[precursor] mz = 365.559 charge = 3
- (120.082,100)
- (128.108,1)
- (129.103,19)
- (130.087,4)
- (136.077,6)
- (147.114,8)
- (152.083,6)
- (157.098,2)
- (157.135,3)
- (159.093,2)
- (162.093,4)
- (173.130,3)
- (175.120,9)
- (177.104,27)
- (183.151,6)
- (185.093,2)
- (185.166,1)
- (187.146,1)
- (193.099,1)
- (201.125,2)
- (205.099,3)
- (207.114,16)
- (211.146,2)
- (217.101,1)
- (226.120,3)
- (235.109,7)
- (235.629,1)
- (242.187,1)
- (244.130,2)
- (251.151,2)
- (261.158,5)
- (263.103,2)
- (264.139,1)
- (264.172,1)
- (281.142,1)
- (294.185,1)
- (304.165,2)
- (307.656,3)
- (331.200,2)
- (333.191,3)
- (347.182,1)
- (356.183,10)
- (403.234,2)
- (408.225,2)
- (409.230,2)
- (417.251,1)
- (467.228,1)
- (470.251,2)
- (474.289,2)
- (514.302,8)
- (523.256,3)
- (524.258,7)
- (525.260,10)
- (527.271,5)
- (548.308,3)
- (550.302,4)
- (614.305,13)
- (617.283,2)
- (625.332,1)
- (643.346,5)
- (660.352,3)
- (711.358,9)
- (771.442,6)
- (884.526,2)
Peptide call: IPLKEPIER, probability 0.90
Formula: C50H87N13O14 | Theoretical neutral mass: 1093.6495 Da | Explained intensity: 12% | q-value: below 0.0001 | Neutral mass: 1093.655 Da
Interpreted peaks: y1 at 175.120, y4 at 514.302, y6 at 771.442, a2 at 183.151, y5 at 643.346, b6-NH3++ at 331.200, b2 at 211.146, y2 at 304.165, y7 at 884.526, y5-H2O at 625.332, y3 at 417.251
Looks chimeric with: FSFPSGHASR [z=3] - b2 at 235.109, y3 at 333.191, y4 at 470.251, y5 at 527.271, y6 at 614.305, y7 at 711.358

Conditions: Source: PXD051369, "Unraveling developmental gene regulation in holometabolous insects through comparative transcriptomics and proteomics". Material from Bombyx mori was analysed. Recorded for this sample: material: whole animal; time: egg, freshly laid (white); stage: egg. Protease: trypsin. Acquisition: HCD on Orbitrap Exploris 480.